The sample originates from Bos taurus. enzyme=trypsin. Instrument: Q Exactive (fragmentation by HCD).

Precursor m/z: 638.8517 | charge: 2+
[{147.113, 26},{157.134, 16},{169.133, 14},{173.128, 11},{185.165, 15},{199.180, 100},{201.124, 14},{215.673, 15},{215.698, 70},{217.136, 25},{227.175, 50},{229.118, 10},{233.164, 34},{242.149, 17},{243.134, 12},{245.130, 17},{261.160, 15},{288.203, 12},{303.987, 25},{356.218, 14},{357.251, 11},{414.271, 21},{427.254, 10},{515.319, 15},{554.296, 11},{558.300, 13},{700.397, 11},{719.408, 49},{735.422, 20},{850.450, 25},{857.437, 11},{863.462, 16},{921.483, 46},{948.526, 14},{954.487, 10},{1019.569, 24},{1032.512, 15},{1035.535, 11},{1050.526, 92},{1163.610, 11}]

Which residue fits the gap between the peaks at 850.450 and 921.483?
With a residue mass of 71.037, alanine (A) matches the gap of 71.033.

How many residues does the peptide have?
The peptide is 12 residues long.

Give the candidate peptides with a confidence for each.
IIEAMGFTGPLK, probability 0.99

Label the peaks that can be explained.
199.180: a2 | 1050.526: y10 | 227.175: b2 | 719.408: y7 | 921.483: y9 | 147.113: y1 | 850.450: y8 | 414.271: y4 | 1032.512: y10-H2O | 515.319: y5 | 356.218: b3 | 558.300: b5 | 243.134: int. IE | 357.251: y3 | 1163.610: y11 | 427.254: b4

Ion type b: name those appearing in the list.
b2, b3, b4 and b5.

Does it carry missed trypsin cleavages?
Count: 0.

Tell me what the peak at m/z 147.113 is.
At m/z 147.113: y1, corresponding to the last residue (K), charge 1+.

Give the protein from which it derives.
Ubiquinol-cytochrome c reductase complex assembly factor 1 (UQCC1, A0AAA9RTE2), residues 115 to 126.